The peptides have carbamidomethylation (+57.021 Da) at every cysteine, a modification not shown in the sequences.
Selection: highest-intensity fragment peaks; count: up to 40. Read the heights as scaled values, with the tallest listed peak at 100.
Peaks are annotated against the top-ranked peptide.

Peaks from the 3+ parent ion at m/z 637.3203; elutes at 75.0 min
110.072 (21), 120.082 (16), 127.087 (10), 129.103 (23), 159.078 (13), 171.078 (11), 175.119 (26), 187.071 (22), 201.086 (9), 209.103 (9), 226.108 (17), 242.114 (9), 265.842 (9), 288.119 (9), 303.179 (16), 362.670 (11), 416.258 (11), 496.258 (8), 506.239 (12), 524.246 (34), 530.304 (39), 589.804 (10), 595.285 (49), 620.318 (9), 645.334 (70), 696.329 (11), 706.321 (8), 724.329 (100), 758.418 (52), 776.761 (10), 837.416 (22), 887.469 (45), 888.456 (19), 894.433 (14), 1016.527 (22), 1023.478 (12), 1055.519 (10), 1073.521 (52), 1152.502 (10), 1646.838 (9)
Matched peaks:
724.329: b7+
645.334: y5+
1073.521: y9+
758.418: y6+
595.285: b6+
887.469: y7+
530.304: y4+
524.246: b5+
175.119: y1+
187.071: int AD
837.416: b8+
110.072: imm. H
303.179: y2+
894.433: b9+
159.078: int AD-CO
1023.478: b10+
506.239: b5-H2O+
416.258: y3+
362.670: b7++
696.329: a7+
1055.519: y9-H2O+
201.086: int AE
288.119: int ADT
209.103: b2+
706.321: b7-H2O+
Candidate sequences:
* HADTVAELGEQ(+0.98)IDNLQR (98%)
Chemical formula: C79H128N24O31
Explained intensity: 78%
Cleavages seen: 13 of 16
Precursor neutral mass: 1908.939 Da
Order not fixed by the main ion series: H1-A2, D3-V5

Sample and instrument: The study's record names Anolis carolinensis and Pogona vitticeps. Experimental condition: material: back skin. Digestion of the proteins employed trypsin. The peptide ions were fragmented by HCD; the mass spectrometer was Orbitrap Exploris 480.